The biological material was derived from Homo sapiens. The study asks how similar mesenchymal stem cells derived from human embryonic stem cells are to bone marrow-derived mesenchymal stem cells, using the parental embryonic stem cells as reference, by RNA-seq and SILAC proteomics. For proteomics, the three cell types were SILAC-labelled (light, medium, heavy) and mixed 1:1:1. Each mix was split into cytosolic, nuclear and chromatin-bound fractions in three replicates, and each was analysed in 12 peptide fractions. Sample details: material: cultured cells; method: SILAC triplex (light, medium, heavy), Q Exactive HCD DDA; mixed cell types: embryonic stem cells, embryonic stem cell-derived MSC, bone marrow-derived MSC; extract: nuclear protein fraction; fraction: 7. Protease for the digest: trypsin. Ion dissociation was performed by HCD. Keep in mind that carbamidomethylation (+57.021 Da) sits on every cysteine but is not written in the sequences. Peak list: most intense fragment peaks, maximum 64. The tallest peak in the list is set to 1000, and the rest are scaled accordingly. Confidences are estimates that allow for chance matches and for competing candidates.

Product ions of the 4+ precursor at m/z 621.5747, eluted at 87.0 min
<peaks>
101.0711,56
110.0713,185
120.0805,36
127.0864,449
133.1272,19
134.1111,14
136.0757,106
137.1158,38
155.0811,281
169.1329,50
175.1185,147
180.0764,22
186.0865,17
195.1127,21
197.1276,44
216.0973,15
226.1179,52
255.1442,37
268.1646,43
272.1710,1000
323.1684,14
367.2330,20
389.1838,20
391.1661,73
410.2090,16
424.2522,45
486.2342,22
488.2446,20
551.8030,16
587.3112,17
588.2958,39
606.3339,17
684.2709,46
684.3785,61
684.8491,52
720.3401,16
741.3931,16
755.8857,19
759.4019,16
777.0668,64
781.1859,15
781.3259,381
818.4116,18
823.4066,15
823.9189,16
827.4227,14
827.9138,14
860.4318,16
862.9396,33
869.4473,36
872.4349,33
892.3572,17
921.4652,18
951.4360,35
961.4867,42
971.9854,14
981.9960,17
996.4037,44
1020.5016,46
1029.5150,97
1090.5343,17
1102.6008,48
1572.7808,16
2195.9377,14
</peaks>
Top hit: GPPPQYPHVVLAHETTTAVTDPR (prob. 0.90)
Modified residues: none
Molecular formula: C111H171N31O34
Monoisotopic mass: 2482.2605 Da
Mass error: +3.7 ppm
Explained intensity: 62%
Bonds covered: 8 of 22
From protein: Angiomotin-like protein 2 (AMOTL2, Q9Y2J4)
Peak labels: {"175.1185": "y1", "272.1710": "y2", "488.2446": "y4", "587.3112": "y5", "759.4019": "y7", "961.4867": "y9", "1090.5343": "y10", "777.0668": "y21+++", "155.0811": "b2", "862.9396": "b16++", "255.1442": "y2-NH3", "741.3931": "y7-H2O", "720.3401": "b7-NH3", "127.0864": "a2", "195.1127": "PP internal", "226.1179": "PQ internal", "323.1684": "PPQ internal", "389.1838": "PQY internal", "486.2342": "PPQY internal", "101.0711": "imm Q", "110.0713": "imm H", "136.0757": "imm Y"}